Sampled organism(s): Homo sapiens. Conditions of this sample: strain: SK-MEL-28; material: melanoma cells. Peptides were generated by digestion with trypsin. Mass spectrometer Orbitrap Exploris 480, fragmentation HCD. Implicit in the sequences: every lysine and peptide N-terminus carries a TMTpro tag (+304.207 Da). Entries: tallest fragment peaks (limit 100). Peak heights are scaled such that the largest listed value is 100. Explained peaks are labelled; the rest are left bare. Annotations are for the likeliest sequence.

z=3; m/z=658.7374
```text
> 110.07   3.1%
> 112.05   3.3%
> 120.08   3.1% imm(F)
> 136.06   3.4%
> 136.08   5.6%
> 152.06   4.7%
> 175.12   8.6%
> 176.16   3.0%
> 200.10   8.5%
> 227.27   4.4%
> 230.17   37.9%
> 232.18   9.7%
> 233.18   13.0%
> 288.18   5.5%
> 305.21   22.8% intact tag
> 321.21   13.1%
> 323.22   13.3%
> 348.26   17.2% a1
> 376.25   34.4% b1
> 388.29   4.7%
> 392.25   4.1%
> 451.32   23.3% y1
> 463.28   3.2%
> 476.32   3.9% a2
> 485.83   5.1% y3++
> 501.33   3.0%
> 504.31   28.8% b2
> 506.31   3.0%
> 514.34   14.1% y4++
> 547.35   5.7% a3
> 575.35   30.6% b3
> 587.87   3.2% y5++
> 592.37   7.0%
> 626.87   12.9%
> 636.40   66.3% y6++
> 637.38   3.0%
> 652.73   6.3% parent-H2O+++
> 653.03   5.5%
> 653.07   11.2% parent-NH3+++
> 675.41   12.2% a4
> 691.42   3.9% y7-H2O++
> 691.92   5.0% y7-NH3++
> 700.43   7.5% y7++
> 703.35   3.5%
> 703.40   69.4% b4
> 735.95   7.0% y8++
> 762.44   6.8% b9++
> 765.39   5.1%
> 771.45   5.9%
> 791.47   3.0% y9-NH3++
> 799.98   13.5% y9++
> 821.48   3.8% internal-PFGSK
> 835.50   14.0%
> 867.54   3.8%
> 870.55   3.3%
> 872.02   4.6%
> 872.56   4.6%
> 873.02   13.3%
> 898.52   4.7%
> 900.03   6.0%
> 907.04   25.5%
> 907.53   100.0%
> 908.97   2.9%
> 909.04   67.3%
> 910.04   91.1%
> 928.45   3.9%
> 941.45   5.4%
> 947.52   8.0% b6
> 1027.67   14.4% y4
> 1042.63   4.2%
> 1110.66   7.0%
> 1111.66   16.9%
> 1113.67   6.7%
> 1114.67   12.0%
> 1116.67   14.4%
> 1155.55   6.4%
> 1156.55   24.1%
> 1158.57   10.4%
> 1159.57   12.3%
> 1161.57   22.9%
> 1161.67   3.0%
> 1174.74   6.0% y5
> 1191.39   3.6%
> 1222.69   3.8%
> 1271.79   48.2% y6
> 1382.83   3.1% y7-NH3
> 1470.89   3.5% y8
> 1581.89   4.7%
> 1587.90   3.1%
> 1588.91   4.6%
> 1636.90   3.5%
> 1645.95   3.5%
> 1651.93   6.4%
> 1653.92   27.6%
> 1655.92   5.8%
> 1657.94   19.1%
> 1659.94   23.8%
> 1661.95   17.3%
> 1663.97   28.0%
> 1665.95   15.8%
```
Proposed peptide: AQAQPFGSKK [very high, 99%]
Modifications: only the fixed ones
Formula: C71[13C]21H151N17[15N]6O23
Explained intensity: 36%
Cleavages seen: 8 of 9
Taxon: Homo sapiens
Peptide ends: one end was not made by the enzyme